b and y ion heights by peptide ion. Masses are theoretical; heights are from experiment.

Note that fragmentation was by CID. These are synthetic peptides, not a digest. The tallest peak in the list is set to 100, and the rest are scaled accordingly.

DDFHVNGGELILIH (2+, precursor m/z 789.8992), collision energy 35
269.16	7	y2
382.24	21	y3
483.27	1	y9++
495.33	8	y4
515.19	29	b4
542.74	17	b10++
599.28	18	b11++
601.34	30	y11++
608.41	7	y5
614.26	39	b5
655.82	9	b12++
674.87	100	y12++
712.36	2	b13++
728.30	15	b6
732.39	56	y13++
737.46	5	y6
794.48	3	y7
842.34	3	b8
851.50	20	y8
965.54	74	y9
971.39	14	b9
1064.61	41	y10
1084.47	22	b10
1197.55	59	b11
1201.67	3	y11
1310.64	37	b12
1423.72	72	b13

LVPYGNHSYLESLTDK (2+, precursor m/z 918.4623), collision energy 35
563.30	2	y5
682.33	2	y12++
805.43	2	y7
812.39	100	y14++
861.92	3	y15++
1055.53	3	y9
1192.58	2	y10
1273.62	1	b11
1363.65	2	y12
1623.76	2	y14

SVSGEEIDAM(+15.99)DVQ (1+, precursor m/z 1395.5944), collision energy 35
508.21	2	y4
579.24	6	y5
589.25	2	b6
694.27	6	y6
702.33	8	b7
807.36	6	y7
817.36	10	b8
888.39	9	b9
936.40	6	y8
1035.43	17	b10
1065.44	2	y9
1122.46	6	y10
1150.46	35	b11
1209.49	27	y11
1249.53	100	b12

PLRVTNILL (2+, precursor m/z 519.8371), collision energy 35
245.19	16	y2
341.21	13	b6++
367.25	5	b3
397.75	100	b7++
454.29	100	b8++
466.31	3	b4
567.36	6	b5
681.40	15	b6
794.49	72	b7
828.53	1	y7
907.57	11	b8

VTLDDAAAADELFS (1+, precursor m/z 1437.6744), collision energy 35
615.30	2	b6
686.34	5	b7
752.35	8	y7
757.37	19	b8
823.38	6	y8
828.41	16	b9
894.42	4	y9
943.44	17	b10
1009.45	2	y10
1072.48	37	b11
1124.47	2	y11
1185.56	68	b12
1237.56	6	y12
1332.63	100	b13

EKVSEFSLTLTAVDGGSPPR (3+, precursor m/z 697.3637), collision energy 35
228.63	1	y4++
257.14	1	y5++
258.14	3	b2
272.17	4	y2
287.15	1	b5++
343.17	1	y7++
357.21	6	b3
369.22	87	y3
392.70	3	y8++
428.22	4	y9++
444.25	3	b4
456.26	22	y4
460.74	3	b8++
478.74	6	y10++
511.26	6	b9++
513.28	22	y5
535.29	6	y11++
567.81	12	b10++
570.30	37	y6
573.29	9	b5
585.81	7	y12++
618.33	9	b11++
642.35	10	y13++
653.85	28	b12++
685.33	100	y7
685.87	49	y14++
703.38	4	b13++
720.36	6	b6
759.40	7	y15++
760.90	54	b14++
784.39	34	y8
789.41	18	b15++
807.39	6	b7
817.92	9	b16++
855.43	12	y9
861.43	88	b17++
867.44	6	y17++
909.96	9	b18++
916.97	9	y18++
920.47	9	b8
956.48	15	y10
958.49	6	b19++
1021.52	4	b9
1134.60	7	b10
1306.69	4	b12

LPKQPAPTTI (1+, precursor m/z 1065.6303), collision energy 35
339.24	3	b3
431.25	36	y4
467.30	20	b4
502.29	4	y5
564.35	2	b5
599.34	100	y6
635.39	56	b6
727.40	21	y7
732.44	2	b7
833.49	8	b8
855.49	98	y8
934.54	28	b9
952.55	32	y9

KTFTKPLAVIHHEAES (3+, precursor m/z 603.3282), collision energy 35
230.15	1	b2
235.09	4	y2
239.64	3	b4++
352.21	3	b6++
355.15	3	y6++
408.75	6	b7++
411.69	4	y7++
435.17	9	y4
444.27	12	b8++
461.22	4	y8++
478.27	4	b4
493.81	18	b9++
496.74	9	y9++
550.35	51	b10++
553.29	13	y10++
572.23	17	y5
606.36	3	b5
618.88	4	b11++
665.86	3	y12++
687.41	25	b12++
703.41	6	b6
709.29	17	y6
716.38	13	y13++
751.93	26	b13++
787.45	66	b14++
789.92	5	y14++
816.50	9	b7
822.37	19	y7
840.44	100	y15++
851.97	27	b15++
887.53	8	b8
921.44	6	y8
986.60	5	b9
992.48	6	y9
1099.69	1	b10
1202.62	1	y11

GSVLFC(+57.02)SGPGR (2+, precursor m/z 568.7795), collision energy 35
175.12	3	y1
244.13	14	b3
317.14	1	y6++
329.19	38	y3
357.21	26	b4
386.21	32	y4
390.68	3	y7++
447.22	23	y8++
473.25	35	y5
496.75	22	y9++
504.28	25	b5
540.27	8	y10++
633.28	67	y6
664.31	16	b6
751.34	15	b7
780.35	100	y7
808.37	14	b8
893.43	29	y8
962.44	4	b10